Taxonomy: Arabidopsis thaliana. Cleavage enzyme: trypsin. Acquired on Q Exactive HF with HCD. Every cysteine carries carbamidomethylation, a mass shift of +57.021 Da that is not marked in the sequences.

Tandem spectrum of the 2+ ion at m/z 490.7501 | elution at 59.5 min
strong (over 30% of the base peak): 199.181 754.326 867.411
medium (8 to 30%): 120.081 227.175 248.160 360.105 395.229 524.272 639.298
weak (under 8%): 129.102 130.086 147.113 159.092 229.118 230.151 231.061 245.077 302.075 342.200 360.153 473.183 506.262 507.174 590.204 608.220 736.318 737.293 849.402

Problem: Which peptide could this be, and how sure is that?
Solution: LLDDEFTK
Assignment confidence: 0.99

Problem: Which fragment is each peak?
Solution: Imm-F at 120.08, y_1-18 at 129.10, y_1-17 at 130.09, y_1 at 147.11, a_2 at 199.18, b_2 at 227.18, LD internal at 229.12, y_2-18 at 230.15, DD internal at 231.06, DE internal at 245.08, y_2 at 248.16, b_3 at 342.20, DDE internal at 360.11, y_3 at 395.23, y_4-18 at 506.26, DDEF internal at 507.17, y_4 at 524.27, y_5 at 639.30, y_6-18 at 736.32, y_6-17 at 737.29, y_6 at 754.33, y_7-18 at 849.40, y_7 at 867.41

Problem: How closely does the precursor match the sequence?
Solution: The theoretical m/z is 490.7504, which gives an error of -0.6 ppm.

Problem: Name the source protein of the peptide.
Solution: E3 SUMO-protein ligase MMS21 (MMS21, Q8GYH7), residues 98 to 105 (not unique: other genes encoding it, 1).

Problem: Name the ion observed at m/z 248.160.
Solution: m/z 248.160 is y_2: the last 2 residues (TK), charge 1+.

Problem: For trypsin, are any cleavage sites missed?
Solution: Count: 0.